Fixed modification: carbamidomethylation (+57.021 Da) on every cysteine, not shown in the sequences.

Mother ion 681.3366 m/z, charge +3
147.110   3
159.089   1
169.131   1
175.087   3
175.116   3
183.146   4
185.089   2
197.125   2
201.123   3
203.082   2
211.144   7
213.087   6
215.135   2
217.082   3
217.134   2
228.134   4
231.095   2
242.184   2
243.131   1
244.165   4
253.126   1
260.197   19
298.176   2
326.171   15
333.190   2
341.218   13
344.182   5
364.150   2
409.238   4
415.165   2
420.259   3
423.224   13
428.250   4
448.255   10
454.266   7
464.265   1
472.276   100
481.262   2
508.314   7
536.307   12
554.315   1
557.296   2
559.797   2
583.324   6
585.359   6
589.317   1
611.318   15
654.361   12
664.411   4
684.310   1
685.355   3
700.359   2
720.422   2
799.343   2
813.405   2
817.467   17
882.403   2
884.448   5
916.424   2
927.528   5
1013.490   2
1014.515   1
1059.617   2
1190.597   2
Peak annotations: y(2) (244.165), y(3) (341.218), y(4) (428.250), y(5) (557.296), y(6) (685.355), y(7) (813.405), y(8) (884.448), y(9) (1013.490), b(2) (228.134), b(6) (700.359), b(8) (916.424)
Call: LNETELTDLEAQQESPPK
Conf.: probable
Modified residues: none
Formula: C86H140N22O35
Calculated monoisotopic mass: 2040.9851 Da
Precursor mass error: +1.4 ppm
Explained intensity: 11%
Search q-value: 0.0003
Source protein: Zinc transporter ZIP10 (Slc39a10, Q6P5F6)
Location: 579-596
Observed mass: 2040.988 Da
Residues whose order the peaks leave open: L1-N2, E3-L6, T7-D8, P17-K18

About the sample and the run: Organism: Mus musculus. Conditions of this sample: material: whole brain; genotype: wild type (Grb2 fl/fl control). The digestion used trypsin. Fragmentation was carried out by HCD, with Q Exactive Plus as the instrument.